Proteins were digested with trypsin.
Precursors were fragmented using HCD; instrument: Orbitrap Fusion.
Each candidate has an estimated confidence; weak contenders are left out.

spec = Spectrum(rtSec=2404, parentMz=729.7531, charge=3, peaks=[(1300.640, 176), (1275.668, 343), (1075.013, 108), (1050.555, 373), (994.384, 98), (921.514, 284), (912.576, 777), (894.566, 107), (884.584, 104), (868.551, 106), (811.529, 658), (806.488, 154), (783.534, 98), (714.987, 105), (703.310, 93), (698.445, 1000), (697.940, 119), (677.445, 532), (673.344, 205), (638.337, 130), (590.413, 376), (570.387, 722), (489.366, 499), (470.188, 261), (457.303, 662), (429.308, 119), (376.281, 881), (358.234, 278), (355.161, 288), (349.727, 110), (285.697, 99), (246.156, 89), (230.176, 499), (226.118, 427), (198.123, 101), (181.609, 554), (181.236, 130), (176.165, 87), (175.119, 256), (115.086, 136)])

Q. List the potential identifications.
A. [TMT6plex]-QVIQLTPQEDESTLK[TMT6plex] (99%)

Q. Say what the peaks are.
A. b4 = 698.45 | y1 = 376.28 | b6 = 912.58 | b3 = 570.39 | b2 = 457.30 | b5 = 811.53 | y4 = 677.45 | y2 = 489.37 | int(PQ) = 226.12 | y3 = 590.41 | y7 = 1050.56 | y9 = 1275.67 | y6 = 921.51 | b1 = 358.23 | y5 = 806.49 | y9^2 = 638.34 | a2 = 429.31 | b6-H2O = 894.57 | a6 = 884.58 | int(PQ-CO) = 198.12 | a5 = 783.53

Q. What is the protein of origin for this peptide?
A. Ecotin (eco, Q8XE46), residues 43 to 57.

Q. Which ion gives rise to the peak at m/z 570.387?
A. m/z 570.387 = b3; the first 3 residues (QVI), charge 1+.